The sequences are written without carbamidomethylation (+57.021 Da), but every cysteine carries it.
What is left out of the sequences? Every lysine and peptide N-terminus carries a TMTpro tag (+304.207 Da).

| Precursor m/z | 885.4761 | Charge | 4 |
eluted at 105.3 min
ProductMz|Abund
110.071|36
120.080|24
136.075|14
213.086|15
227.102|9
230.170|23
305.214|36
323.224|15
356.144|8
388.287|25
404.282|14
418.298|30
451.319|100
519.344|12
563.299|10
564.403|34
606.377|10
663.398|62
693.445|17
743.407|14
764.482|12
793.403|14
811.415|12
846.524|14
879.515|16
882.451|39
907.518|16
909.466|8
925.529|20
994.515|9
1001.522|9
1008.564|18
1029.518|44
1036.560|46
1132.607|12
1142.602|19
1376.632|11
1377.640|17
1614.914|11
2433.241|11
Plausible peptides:
- ITSGPFEPDLYKSEMEVQDAELK: 0.99
Calculated monoisotopic mass: 3537.8734 Da | Error: +0.5 ppm | Intensity explained: 56% | Bond coverage: 12 of 22 | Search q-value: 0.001 | Organism: Mus musculus | Observed mass: 3537.875 Da
Ion assignments: 120.080 is immonium F, 136.075 is immonium Y, 213.086 is int(PD), 227.102 is int(EP), 305.214 is cleaved tag, 418.298 is b1, 451.319 is y1, 519.344 is b2, 564.403 is y2, 606.377 is b3, 663.398 is b4, 693.445 is y3, 764.482 is y4, 879.515 is y5, 907.518 is b6, 1008.564 is a7, 1036.560 is b7, 2433.241 is b16
Probable co-eluting peptide: EEFTAFLHPEEYDYMK (3+), giving 563.299 is b2, 811.415 is b4, 882.451 is b5, 1029.518 is b6, 1142.602 is b7

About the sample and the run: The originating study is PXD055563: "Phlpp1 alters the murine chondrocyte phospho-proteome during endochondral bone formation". Sample organism: Mus musculus. Sample conditions: material: chondrocytes; extract: total protein (unenriched); fraction: 01. Proteolysis was carried out with trypsin. Spectra were acquired on Orbitrap Fusion Lumos.